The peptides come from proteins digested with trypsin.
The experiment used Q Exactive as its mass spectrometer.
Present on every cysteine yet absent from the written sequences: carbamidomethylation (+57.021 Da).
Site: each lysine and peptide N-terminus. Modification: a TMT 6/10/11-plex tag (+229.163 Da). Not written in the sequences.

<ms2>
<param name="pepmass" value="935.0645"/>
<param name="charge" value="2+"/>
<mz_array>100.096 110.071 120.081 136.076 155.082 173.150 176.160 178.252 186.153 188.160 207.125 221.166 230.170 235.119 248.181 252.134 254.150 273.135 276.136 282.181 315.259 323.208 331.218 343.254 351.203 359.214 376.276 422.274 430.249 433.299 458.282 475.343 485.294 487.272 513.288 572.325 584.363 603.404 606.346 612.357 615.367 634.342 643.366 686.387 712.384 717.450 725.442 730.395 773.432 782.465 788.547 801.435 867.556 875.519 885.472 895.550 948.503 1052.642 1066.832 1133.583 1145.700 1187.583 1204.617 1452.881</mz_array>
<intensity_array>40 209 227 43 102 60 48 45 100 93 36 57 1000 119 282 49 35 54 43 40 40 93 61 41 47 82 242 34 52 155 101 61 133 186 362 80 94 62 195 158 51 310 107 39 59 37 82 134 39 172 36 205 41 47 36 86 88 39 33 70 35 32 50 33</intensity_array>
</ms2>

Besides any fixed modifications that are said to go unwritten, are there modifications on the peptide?
No modifications to list.

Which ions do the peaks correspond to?
y1 +K = 376.276, y2 +G = 433.299, y4 +GI = 603.404, y5 +N = 717.450, y7 +GT = 875.519, b3 +PGE = 513.288, b4 +V = 612.357, b5 +L = 725.442, b6 +G = 782.465, b7 +L = 895.550, a3 = 485.294, a4 = 584.363, a7 = 867.556, tag ion = 230.170

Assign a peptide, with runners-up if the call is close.
* PGEVLGLVGTNGIGK (0.99)

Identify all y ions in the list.
y1, y2, y4, y5 and y7.

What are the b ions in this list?
b3, b4, b5, b6 and b7.

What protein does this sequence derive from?
ATP-binding cassette sub-family E member 1 (ABCE1, P61221), residues 102 to 116.